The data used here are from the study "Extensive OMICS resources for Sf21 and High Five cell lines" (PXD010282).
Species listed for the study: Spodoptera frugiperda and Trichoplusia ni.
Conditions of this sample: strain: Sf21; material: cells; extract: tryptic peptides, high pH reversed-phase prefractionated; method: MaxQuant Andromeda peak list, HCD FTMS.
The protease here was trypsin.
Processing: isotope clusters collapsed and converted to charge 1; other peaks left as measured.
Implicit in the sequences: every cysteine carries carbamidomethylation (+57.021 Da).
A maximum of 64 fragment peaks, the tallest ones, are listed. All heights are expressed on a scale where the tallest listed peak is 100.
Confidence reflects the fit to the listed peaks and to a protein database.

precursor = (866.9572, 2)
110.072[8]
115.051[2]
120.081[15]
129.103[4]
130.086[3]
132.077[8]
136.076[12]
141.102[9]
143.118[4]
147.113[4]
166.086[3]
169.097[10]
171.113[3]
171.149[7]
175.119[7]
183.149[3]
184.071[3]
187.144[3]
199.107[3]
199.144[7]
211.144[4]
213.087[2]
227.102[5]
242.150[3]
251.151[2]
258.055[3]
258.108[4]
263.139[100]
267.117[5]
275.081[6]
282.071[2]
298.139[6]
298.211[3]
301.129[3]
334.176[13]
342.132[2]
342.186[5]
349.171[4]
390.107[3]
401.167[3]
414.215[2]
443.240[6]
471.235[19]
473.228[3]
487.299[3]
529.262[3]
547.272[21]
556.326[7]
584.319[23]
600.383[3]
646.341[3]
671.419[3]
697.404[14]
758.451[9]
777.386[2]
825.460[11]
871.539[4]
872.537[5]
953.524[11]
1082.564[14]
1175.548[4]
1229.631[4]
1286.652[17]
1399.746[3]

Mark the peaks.
| m/z | ion |
|---|---|
| 110.072 | imm. H |
| 120.081 | imm. F |
| 136.076 | imm. Y |
| 141.102 | AP-CO internal |
| 143.118 | a2 |
| 166.086 | y1 |
| 169.097 | AP internal |
| 171.113 | b2 |
| 242.150 | LQ internal |
| 251.151 | HI internal |
| 258.108 | QE internal |
| 263.139 | y2 |
| 301.129 | YH internal |
| 334.176 | b3 |
| 414.215 | YHI internal |
| 443.240 | a4 |
| 471.235 | b4 |
| 556.326 | a5 |
| 584.319 | b5 |
| 697.404 | b6 |
| 825.460 | b7 |
| 953.524 | b8 |
| 1082.564 | b9 |
| 1229.631 | b10 |
| 1286.652 | b11 |
| 1399.746 | b12 |

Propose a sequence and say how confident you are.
{"AVYHILQQEFGIAPF": "99%"}